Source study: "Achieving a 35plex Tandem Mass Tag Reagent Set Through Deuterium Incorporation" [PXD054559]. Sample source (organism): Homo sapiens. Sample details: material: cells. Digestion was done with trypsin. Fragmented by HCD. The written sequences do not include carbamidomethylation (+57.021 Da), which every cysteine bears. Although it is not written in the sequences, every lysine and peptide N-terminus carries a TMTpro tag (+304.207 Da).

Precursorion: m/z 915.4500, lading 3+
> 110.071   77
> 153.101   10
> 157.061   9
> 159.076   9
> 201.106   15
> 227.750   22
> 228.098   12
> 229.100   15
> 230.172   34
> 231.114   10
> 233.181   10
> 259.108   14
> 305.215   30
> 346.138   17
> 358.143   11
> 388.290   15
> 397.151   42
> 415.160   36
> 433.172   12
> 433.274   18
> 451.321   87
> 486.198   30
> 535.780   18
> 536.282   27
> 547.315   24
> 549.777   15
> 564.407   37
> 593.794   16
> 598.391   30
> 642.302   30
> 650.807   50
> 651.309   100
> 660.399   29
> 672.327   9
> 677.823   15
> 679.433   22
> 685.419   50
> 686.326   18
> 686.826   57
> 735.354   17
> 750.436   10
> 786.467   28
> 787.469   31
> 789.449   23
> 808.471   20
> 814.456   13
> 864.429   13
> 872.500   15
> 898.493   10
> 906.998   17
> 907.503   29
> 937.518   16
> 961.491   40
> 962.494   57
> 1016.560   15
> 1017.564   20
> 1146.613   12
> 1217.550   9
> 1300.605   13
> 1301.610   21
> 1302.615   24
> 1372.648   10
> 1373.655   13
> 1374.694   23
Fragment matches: 451.32 (y1); 598.39 (y2); 685.42 (y3); 786.47 (y4); 1016.56 (y6); 433.27 (b1); 547.32 (b2); 660.40 (b3); 789.45 (b4); 961.49 (b6); 549.78 (b7++); 1300.61 (b9); 650.81 (b9++); 686.33 (b10++); 898.49 (y5-NH3); 642.30 (b9-NH3++); 358.14 (internal PME); 110.07 (imm H); 305.22 (intact tag)
Likeliest peptide: QNLEGDHSDAPMETETSFK
Chance of being right: 99%
Other contenders: none close
Molecular formula: C104[13C]14H184N26[15N]4O42S
Backbone bonds with an ion: 13 of 18
Observed mass: 2743.328 Da
Order taken from the database: G5-D6, S8-D9, P11-E13, T14-E15